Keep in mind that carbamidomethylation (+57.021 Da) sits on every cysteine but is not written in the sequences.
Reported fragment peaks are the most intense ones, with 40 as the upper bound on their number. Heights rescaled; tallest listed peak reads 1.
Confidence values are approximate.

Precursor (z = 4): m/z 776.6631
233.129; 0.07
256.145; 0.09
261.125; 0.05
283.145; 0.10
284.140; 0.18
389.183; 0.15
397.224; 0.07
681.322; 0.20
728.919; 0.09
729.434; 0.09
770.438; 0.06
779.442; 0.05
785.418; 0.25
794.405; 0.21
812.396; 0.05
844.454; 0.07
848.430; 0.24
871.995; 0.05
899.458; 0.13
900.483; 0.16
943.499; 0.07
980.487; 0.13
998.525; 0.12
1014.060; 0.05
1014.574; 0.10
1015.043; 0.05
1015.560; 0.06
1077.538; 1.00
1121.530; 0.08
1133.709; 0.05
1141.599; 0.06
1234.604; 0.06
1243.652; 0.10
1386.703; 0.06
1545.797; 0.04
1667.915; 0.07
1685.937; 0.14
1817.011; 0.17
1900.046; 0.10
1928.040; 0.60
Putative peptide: LLRPGGVVVIEHADTQGGQVPWIFTEER [fairly confident]
Elemental formula: C140H219N39O41 | Calculated mass: 3102.6251 Da | Explained intensity: 57% | From protein: Release factor glutamine methyltransferase (prmC2, A0ABY3YY74) | Protein positions: 248-275 | Measured neutral mass: 3102.623 Da | Residues the ladder does not order: L1-E11, H12-D14, G17-Q19, F24-R28
Peak labels: 256.15 (PW-CO internal) | 284.14 (PW internal) | 397.22 (PWI internal) | 681.32 (y(5)) | 728.92 (b(14)(2+)) | 770.44 (b(15)-H2O(2+)) | 779.44 (b(15)(2+)) | 794.41 (y(6)) | 980.49 (y(7)) | 1014.06 (b(20)(2+)) | 1077.54 (y(8)) | 1133.71 (b(11)) | 1667.92 (b(16)-H2O) | 1685.94 (b(16)) | 1900.05 (a(19)) | 1928.04 (b(19))

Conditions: Species of origin: Streptomyces rimosus subsp. rimosus. Conditions of this sample: material: cells. The enzyme used for digestion was trypsin. Measured on Q Exactive HF. Fragment m/z values are singly charged equivalents where a charge could be assigned, and as recorded otherwise.